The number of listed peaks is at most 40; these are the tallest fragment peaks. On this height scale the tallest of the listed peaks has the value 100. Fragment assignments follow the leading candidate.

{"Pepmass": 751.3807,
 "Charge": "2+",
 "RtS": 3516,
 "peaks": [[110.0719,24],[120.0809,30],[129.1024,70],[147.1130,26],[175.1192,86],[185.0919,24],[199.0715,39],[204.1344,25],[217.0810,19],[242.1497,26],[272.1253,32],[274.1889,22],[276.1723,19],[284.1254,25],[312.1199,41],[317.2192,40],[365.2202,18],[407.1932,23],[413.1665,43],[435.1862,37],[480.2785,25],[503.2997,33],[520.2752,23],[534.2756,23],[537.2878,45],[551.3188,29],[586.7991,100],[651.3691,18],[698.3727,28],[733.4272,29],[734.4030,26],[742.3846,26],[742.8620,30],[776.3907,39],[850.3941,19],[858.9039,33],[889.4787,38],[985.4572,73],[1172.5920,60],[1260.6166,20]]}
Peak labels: [(147.1130, "y1 +K"), (776.3907, "y7"), (889.4787, "y8 +L"), (1172.5920, "y10 +PE[Carbamidomethyl]"), (586.7991, "y10++"), (217.0810, "b2 +ES"), (129.1024, "y1-H2O"), (199.0715, "b2-H2O"), (742.8620, "precursor-NH3++")]
Top hit: ESLPE[Carbamidomethyl]LSTAQQNK, probability 40%; else none of these, probability 60%
Observed mass: 1500.747 Da

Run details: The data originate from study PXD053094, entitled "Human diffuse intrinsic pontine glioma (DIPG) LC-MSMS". Organism: Homo sapiens. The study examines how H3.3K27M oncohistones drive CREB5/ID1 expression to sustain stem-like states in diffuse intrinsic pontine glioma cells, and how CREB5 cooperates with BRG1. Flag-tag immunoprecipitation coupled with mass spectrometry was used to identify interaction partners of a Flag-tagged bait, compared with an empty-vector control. Sample conditions: material: anti-Flag immunoprecipitate from whole-cell lysate; extract: Flag affinity pull-down, SDS-PAGE gel bands. Proteolysis was carried out with trypsin. For these measurements the instrument was Q Exactive HF and fragmentation was done by HCD.